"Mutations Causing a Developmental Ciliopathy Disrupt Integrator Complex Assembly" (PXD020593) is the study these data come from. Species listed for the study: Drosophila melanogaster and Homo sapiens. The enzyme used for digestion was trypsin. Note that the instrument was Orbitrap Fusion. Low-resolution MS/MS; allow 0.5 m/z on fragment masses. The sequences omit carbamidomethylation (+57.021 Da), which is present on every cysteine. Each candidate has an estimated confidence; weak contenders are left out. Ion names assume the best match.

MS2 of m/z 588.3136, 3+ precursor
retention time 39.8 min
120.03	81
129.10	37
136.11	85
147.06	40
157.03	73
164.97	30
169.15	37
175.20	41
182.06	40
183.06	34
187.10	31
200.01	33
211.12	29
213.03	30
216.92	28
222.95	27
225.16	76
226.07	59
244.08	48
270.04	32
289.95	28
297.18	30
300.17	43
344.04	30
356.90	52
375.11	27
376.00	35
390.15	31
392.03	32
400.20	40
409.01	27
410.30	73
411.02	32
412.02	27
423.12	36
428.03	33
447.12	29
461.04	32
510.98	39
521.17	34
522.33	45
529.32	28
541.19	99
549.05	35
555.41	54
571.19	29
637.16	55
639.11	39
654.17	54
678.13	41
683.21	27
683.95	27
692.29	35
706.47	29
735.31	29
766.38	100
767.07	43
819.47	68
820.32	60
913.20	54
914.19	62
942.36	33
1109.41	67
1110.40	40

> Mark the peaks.
y6 at 766.38; b5 at 541.19; F immonium at 120.03; a2 at 157.03; y9 at 1109.41; y5 at 637.16; y7 at 913.20; b6 at 654.17; y9++ at 555.41; y4 at 522.33; y1 at 147.06; y9 isotope at 1110.40; b7++ at 376.00; b4 at 428.03; y3 at 375.11

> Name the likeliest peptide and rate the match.
AIENLLPVFEDFLDK - high

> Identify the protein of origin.
Lethal (3) 80Fj, isoform A (l(3)80Fj, Q7PLL6, Drosophila melanogaster), residues 1249 to 1263.

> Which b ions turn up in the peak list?
b4, b5, b6 and b7.

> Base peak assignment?
Peak m/z 766.38 -> y6: the last 6 residues (EDFLDK), charge 1+.

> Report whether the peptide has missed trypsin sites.
Count: 0.